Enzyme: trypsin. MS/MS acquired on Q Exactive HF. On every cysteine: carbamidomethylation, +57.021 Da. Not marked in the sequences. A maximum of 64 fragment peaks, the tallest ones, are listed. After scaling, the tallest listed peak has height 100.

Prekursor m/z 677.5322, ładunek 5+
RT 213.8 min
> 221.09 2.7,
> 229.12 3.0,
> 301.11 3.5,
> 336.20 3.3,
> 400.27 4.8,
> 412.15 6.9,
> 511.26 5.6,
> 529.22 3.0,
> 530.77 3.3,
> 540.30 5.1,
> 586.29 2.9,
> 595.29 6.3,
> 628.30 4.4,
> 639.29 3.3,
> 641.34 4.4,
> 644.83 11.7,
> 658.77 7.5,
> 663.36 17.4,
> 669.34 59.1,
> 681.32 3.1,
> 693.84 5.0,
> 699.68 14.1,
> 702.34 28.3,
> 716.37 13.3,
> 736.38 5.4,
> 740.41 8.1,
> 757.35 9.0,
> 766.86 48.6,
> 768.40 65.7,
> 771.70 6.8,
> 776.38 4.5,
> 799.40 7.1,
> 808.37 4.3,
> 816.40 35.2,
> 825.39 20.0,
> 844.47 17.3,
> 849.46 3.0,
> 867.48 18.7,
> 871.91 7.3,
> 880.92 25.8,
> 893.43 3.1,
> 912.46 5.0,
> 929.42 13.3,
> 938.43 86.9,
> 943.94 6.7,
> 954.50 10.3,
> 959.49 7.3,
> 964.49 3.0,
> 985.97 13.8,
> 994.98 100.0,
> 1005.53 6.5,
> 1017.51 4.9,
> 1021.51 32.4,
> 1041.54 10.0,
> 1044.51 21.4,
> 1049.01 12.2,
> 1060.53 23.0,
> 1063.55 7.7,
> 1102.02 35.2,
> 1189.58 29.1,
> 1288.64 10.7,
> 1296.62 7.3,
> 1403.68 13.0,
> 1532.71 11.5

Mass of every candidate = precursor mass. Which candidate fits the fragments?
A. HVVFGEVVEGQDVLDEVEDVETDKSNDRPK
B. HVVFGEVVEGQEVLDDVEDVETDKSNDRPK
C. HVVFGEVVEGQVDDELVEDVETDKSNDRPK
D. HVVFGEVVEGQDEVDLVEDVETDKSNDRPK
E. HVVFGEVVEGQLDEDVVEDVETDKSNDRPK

A. The b and y ions that match come to 26 for A, 21 for B, 22 for C, 23 for D and 21 for E.

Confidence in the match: 0.99
Fragment ions: 229.12 = int EV | 301.11 = int GQD | 336.20 = b3 | 400.27 = y3 | 530.77 = y9++ | 540.30 = b5 | 586.29 = y10-H2O++ | 595.29 = y10++ | 641.34 = a6 | 644.83 = y11++ | 669.34 = b6 | 693.84 = y12-NH3++ | 702.34 = y12++ | 716.37 = y6 | 740.41 = a7 | 766.86 = y13++ | 768.40 = b7 | 816.40 = y14++ | 844.47 = y7 | 849.46 = b8-H2O | 867.48 = b8 | 871.91 = y15-H2O++ | 880.92 = y15++ | 929.42 = y16-H2O++ | 938.43 = y16++ | 959.49 = y8 | 985.97 = y17-H2O++ | 994.98 = y17++ | 1044.51 = y18++ | 1060.53 = y9 | 1102.02 = y19++ | 1189.58 = y10 | 1288.64 = y11 | 1296.62 = b12 | 1403.68 = y12 | 1532.71 = y13